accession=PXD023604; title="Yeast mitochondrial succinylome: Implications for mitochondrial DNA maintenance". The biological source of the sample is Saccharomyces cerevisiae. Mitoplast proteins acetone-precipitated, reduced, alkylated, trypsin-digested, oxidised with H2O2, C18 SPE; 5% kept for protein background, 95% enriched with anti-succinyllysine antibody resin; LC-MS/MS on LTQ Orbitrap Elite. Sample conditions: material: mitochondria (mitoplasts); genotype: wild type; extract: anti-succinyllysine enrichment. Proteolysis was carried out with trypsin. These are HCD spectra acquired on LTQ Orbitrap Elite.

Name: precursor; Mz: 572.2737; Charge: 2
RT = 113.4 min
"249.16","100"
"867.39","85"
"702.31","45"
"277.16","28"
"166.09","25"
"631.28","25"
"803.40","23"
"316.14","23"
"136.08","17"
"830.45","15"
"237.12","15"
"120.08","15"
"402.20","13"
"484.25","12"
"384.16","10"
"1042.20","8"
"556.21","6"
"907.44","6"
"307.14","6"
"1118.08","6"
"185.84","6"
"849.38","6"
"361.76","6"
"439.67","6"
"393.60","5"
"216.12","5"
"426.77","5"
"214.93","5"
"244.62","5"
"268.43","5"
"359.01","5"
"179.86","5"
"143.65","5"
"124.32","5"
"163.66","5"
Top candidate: YIPGTK(succ)M(ox)AF
Match confidence: probable, 90%
PTMs: succinylation on K6 and oxidation on M7
Molecular formula: C53H78N10O16S
Calculated mass: 1142.5318 Da
Cleavages seen: 4 of 8
Observed mass: 1142.533 Da
Cleavage: one end was not made by the enzyme
Order not fixed by the main ion series: Y1-I2, P3-K6
Identified fragments:
120.08 immonium F
136.08 immonium Y
166.09 y1+
237.12 y2+
249.16 a2+
277.16 b2+
384.16 y3+
631.28 internal PGTK(succ)M(ox)
702.31 internal PGTK(succ)M(ox)A
803.40 y7-CH4SO+
849.38 y7-H2O+
867.39 y7+